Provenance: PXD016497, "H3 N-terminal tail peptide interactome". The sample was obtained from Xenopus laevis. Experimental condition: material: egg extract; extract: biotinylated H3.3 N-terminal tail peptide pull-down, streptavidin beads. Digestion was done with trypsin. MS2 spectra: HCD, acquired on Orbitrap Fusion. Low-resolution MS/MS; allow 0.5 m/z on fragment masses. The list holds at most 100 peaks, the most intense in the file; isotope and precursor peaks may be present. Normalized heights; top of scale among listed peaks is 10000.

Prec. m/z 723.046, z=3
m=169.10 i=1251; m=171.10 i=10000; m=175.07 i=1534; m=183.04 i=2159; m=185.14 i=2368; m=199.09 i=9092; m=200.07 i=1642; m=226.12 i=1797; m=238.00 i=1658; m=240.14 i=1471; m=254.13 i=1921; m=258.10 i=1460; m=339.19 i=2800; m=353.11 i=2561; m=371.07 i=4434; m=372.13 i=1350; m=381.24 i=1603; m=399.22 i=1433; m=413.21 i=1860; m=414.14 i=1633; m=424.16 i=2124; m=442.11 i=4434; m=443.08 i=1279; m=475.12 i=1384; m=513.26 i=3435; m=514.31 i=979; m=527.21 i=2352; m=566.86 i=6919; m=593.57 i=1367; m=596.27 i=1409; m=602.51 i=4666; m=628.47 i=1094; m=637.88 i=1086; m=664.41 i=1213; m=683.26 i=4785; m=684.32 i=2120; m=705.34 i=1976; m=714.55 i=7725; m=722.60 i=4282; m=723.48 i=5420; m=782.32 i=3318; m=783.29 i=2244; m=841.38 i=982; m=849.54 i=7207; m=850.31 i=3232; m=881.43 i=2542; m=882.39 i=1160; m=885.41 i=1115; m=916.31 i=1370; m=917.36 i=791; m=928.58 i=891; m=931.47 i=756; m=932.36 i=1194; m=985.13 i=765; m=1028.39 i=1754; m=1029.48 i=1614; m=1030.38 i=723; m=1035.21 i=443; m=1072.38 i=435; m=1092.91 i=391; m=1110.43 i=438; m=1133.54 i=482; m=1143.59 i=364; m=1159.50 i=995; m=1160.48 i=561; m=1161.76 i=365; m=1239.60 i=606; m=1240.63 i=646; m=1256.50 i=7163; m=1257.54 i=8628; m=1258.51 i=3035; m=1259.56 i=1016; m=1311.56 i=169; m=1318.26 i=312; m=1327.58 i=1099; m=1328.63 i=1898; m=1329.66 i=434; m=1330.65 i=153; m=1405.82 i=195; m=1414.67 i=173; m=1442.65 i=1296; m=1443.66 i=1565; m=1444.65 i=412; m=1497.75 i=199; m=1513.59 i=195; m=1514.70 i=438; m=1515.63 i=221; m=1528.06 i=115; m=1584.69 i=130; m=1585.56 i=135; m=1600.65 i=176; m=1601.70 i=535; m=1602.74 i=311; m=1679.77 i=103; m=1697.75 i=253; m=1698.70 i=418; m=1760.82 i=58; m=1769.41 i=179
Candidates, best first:
1. VVISAPSADAPMFVVGVNHEK - confident
PTMs: none
Chemical formula: C97H155N25O29S
Monoisotopic mass: 2166.1143 Da
Matched intensity: 41%
Bond coverage: 16 of 20
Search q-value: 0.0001
Stretches of unproven order: G16-V17, H19-K21
Explained peaks: a(2) = 171.10, b(2) = 199.09, y(2)-18 = 258.10, b(4)-18 or y(10)-18^3+ = 381.24, b(4) = 399.22, y(3) = 413.21, y(4) = 527.21, y(16)^3+ = 566.86, y(12)^2+ = 664.41, y(6) = 683.26, y(6) isotope = 684.32, y(7) = 782.32, y(16)^2+ = 849.54, y(8) = 881.43, y(8) isotope = 882.39, y(17)^2+ = 885.41, y(18)^2+ = 928.58, y(19)^2+ = 985.13, y(9) = 1028.39, y(10) = 1159.50, y(10) isotope = 1160.48, y(11)-17 = 1239.60, y(11) = 1256.50, y(12) = 1327.58, y(13) = 1442.65, y(14) = 1513.59, y(15) = 1600.65, y(16) = 1697.75